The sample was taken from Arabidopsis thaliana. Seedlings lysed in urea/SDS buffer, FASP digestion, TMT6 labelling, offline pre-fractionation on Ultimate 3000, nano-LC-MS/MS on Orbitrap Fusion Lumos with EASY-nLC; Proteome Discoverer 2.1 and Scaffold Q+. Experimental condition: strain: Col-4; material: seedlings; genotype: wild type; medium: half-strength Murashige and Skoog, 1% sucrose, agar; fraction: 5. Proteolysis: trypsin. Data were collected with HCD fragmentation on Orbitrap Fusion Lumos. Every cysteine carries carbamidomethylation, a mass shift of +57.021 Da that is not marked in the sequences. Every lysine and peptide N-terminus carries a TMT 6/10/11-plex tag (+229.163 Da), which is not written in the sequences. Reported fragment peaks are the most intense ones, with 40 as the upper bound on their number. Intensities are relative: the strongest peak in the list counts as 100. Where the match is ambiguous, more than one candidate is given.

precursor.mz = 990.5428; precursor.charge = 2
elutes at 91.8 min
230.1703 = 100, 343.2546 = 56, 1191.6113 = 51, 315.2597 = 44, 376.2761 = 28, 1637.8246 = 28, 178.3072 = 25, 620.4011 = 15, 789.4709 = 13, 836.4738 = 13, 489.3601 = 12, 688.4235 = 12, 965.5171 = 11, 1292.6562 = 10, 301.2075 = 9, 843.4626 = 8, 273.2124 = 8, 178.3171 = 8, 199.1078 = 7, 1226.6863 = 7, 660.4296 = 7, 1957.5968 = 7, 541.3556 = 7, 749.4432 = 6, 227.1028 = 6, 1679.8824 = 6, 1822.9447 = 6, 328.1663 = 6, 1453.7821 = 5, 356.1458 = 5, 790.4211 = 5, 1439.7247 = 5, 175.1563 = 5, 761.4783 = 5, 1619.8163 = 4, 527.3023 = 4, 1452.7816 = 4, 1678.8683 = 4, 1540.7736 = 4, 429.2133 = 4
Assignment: LPTFTPEESEMLK - 0.99
Modifications: only the fixed ones
Chemical formula: C84[13C]8H148N16[15N]2O27S
Calculated monoisotopic mass: 1979.0691 Da
Error: +1.0 ppm
Share of listed intensity explained: 79%
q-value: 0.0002
Precursor neutral mass: 1979.071 Da
Annotation:
199.11 int. PT
227.10 int. PE
230.17 intact tag
315.26 a1
343.25 b1
356.15 int. PEE
376.28 y1
489.36 y2
541.36 b3
620.40 y3
660.43 a4
688.42 b4
749.44 y4
761.48 a5
789.47 b5
836.47 y5
965.52 y6
1191.61 y8
1292.66 y9
1439.72 y10
1540.77 y11
1619.82 y12-H2O
1637.82 y12